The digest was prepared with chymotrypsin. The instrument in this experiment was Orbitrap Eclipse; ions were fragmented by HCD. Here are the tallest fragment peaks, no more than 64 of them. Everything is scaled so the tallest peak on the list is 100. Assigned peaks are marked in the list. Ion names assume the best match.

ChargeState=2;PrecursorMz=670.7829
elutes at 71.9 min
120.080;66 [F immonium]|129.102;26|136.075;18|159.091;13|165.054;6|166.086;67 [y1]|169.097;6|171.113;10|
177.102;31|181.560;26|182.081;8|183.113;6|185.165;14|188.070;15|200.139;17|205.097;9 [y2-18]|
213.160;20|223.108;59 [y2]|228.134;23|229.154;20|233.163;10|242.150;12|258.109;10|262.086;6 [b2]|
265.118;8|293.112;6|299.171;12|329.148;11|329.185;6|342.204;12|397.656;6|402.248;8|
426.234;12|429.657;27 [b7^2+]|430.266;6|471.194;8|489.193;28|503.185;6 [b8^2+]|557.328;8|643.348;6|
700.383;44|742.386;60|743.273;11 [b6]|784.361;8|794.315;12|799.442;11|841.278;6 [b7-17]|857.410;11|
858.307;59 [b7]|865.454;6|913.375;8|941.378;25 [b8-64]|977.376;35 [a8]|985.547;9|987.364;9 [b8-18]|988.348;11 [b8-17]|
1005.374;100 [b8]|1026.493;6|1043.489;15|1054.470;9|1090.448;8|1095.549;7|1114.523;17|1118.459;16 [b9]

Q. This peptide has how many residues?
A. The peptide is 11 residues long.

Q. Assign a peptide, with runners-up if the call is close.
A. M[Oxidation]NTNHEDFIGF
Certainty: firm, 99%
Other candidates: none found